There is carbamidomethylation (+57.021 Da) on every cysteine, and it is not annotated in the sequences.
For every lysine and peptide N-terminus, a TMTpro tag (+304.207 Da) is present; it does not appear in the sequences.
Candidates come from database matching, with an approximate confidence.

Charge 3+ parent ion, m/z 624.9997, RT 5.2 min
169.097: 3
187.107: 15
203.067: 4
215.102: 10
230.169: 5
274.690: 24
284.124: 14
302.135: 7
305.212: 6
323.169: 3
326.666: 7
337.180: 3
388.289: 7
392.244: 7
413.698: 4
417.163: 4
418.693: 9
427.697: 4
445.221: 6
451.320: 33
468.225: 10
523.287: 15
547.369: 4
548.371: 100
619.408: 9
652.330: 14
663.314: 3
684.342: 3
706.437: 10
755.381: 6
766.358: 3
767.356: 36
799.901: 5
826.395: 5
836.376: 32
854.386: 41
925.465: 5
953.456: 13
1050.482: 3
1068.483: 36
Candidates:
#1 SMEDSVDVSAPK 99%
PTMs: only the fixed ones | Theoretical neutral mass: 1871.9796 Da | Mass error: -1.2 ppm | Share of listed intensity explained: 85% | Cleavages seen: 11 of 11 | Source protein: Protein AHNAK2 (AHNAK2, Q8IVF2) | Protein positions: 851-862 | Organism: Homo sapiens | Measured neutral mass: 1871.977 Da | Residues whose order the peaks leave open: none
Identified fragments:
169.097: 3 AP internal
187.107: 15 SV internal
203.067: 4 DS internal
215.102: 10 VD internal
230.169: 5 ?
274.690: 24 y2²⁺
284.124: 14 DSV-H2O internal
302.135: 7 DSV internal
305.212: 6 tag ion
323.169: 3 ?
326.666: 7 ?
337.180: 3 ?
388.289: 7 ?
392.244: 7 b1
413.698: 4 ?
417.163: 4 DSVD internal
418.693: 9 ?
427.697: 4 ?
445.221: 6 ?
451.320: 33 y1
468.225: 10 ?
523.287: 15 b2
547.369: 4 ?
548.371: 100 y2
619.408: 9 y3
652.330: 14 b3
663.314: 3 ?
684.342: 3 ?
706.437: 10 y4
755.381: 6 ?
766.358: 3 ?
767.356: 36 b4
799.901: 5 ?
826.395: 5 a5
836.376: 32 b5-H2O
854.386: 41 b5
925.465: 5 a6
953.456: 13 b6
1050.482: 3 b7-H2O
1068.483: 36 b7

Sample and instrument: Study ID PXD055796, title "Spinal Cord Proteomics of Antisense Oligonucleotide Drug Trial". This sample is of Homo sapiens origin. Sample details: run type: fraction series; material: spinal cord tissue; extract: high-pH reversed-phase peptide fraction; fraction: 55. Proteolysis: trypsin. Setup: Orbitrap Astral, HCD.